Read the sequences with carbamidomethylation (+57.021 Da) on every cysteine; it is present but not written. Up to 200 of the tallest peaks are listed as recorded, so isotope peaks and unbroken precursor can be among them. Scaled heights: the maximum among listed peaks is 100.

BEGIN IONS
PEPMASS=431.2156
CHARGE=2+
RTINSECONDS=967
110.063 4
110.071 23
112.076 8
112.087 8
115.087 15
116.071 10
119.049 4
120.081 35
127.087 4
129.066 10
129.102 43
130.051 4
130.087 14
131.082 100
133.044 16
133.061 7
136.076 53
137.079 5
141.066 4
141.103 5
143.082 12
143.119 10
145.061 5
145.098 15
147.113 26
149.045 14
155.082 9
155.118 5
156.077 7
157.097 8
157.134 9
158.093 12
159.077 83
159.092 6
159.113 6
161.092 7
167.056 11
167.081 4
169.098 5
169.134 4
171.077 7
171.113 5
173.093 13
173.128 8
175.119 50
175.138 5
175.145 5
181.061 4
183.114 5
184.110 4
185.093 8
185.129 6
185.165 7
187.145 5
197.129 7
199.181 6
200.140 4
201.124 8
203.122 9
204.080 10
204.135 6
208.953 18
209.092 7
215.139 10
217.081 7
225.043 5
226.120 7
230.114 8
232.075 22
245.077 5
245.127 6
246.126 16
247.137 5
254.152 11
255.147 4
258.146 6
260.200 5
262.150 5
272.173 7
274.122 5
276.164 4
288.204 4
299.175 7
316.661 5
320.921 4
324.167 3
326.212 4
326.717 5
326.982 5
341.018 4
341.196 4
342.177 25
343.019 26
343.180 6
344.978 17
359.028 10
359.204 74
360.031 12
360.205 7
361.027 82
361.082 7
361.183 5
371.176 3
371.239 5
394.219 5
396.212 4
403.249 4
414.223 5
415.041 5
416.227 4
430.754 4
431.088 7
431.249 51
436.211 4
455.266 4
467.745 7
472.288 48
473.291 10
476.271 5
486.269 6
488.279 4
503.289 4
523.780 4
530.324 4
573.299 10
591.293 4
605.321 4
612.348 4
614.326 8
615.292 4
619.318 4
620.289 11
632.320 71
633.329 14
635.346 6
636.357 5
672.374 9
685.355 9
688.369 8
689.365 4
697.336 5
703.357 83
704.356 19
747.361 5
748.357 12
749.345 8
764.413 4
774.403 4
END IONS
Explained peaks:
ion	m/z
y(1) +R	175.119
y(2) +S	262.150
y(3) +P	359.204
y(4) +L	472.288
y(5) +C	632.320
y(5)^2	316.661
y(6) +A	703.357
b(2) +SA	159.077
b(3) +A	230.114
y(1)-17	158.093
y(2)-17	245.127
y(3)-18	341.196
y(3)-17	342.177
y(4)-17	455.266
y(5)-17	615.292
b(2)-18	141.066
a(2)	131.082
CLP internal	371.176
R-17 immonium	112.087
C(cam) immonium	133.044
y(3)-17 iso1	343.180
y(3) iso1	360.205
y(4) iso1	473.291
y(5) iso1	633.329
y(6) iso1	704.356
Sequence: SAACLPSR - 0.99
PTMs: only the fixed ones | Elemental formula: C34H60N12O12S | Share of listed intensity explained: 37% | Protein match: Laminin subunit alpha-5 (LAMA5, O15230) | Position in protein: 1217-1224 | Observed mass: 860.417 Da | Specificity: one end was not made by the enzyme

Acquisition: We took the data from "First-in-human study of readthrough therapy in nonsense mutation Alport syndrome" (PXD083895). The analysed material came from Homo sapiens. A first-in-human proof-of-mechanism study tested whether the readthrough drug exaluren restores collagen IV in autosomal recessive Alport syndrome caused by a COL4A4 premature termination codon. Kidney biopsies taken before and after 8 weeks of daily subcutaneous treatment were compared by proteomics of laser-microdissected glomeruli. Recorded for this sample: material: laser-microdissected glomeruli from FFPE kidney biopsy. Proteolysis: trypsin. Spectra were recorded on Orbitrap Fusion Lumos using HCD fragmentation.